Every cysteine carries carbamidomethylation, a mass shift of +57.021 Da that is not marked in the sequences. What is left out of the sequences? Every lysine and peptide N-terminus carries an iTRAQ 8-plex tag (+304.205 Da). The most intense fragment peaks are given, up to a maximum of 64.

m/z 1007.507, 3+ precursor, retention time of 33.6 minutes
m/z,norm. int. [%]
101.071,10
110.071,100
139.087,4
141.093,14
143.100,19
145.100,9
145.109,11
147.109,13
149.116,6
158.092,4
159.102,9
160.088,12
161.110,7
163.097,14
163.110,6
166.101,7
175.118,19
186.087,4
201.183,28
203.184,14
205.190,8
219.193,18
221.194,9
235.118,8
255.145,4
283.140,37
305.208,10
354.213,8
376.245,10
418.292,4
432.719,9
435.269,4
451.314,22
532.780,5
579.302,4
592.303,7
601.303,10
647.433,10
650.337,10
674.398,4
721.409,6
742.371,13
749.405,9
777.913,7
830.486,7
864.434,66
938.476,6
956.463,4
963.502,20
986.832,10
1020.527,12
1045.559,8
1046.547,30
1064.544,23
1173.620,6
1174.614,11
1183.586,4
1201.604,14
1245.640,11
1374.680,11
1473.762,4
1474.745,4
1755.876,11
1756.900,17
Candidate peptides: {"Q[Ammonia-loss]YAVDVTHPGQVEAENTGVM[Oxidation]GVFLR": "40%"}
Ions assigned: imm(Q) 101.071; imm(H) 110.071; y(1)-NH3 158.092; y(1) 175.118; int GQ 186.087; int HP 235.118; cleaved tag 305.208; y(3) 435.269; b(2) 579.302; b(8)-H2O^2 592.303; b(8)^2 601.303; b(3) 650.337; a(4) 721.409; b(11)^2 742.371; b(4) 749.405; y(8)-CH4SO 830.486; b(5) 864.434; b(15)^2 956.463; b(6) 963.502; b(7)-H2O 1046.547; b(7) 1064.544; y(11)-CH4SO 1174.614; b(8)-H2O 1183.586; b(8) 1201.604; y(12)-CH4SO 1245.640; y(13)-CH4SO 1374.680; y(14)-CH4SO 1473.762; y(17)-CH4SO 1755.876

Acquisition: Taxonomy: Microcystis aeruginosa. Experimental condition: strain: FACHB-905; material: cells; medium: BG-11 with varied phosphorus; time: 7 days; mixed conditions: phosphorus 5.4 mg/L (2 replicates), 0.054 mg/L (3 replicates), 0 mg/L (3 replicates); fraction: SCX fraction 7. Protease: trypsin. For these measurements the instrument was Q Exactive HF and fragmentation was done by HCD.